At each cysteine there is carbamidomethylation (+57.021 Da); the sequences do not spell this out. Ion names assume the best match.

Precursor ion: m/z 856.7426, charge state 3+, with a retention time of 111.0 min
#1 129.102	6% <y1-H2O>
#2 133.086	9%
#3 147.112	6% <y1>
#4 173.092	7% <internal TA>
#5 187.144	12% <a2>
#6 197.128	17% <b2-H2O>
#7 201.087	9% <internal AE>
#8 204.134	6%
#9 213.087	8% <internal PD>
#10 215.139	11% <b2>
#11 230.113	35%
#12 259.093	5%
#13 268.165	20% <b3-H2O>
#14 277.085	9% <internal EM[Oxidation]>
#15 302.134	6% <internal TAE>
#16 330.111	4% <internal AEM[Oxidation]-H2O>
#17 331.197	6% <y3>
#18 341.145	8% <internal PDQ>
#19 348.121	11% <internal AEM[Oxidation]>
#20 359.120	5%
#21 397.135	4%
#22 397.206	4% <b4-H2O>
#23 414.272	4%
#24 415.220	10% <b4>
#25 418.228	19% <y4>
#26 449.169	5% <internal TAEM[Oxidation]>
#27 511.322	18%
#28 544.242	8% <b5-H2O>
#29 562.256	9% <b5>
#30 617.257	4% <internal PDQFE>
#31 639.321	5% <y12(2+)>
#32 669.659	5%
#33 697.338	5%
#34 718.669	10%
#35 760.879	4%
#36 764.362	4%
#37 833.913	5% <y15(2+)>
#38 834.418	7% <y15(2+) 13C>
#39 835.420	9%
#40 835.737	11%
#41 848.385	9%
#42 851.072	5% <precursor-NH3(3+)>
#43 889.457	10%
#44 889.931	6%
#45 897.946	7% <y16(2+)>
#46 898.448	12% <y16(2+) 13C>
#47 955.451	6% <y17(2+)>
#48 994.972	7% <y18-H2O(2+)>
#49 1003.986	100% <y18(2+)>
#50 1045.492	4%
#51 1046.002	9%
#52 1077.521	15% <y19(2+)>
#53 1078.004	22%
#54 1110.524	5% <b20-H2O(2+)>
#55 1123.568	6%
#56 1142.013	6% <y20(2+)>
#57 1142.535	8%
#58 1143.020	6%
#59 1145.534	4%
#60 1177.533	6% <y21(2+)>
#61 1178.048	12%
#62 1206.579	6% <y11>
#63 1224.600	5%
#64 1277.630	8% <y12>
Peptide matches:
#1 LTAEM[Oxidation]PDQFEIAETVSRTDSPSK: 0.99
Modified residues: oxidation on M5; Backbone bonds with an ion: 12 of 22; Species: Homo sapiens

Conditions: Species: Homo sapiens. Sample details: method: Q Exactive, LC-MS/MS. Protease used: trypsin. Fragmentation by HCD.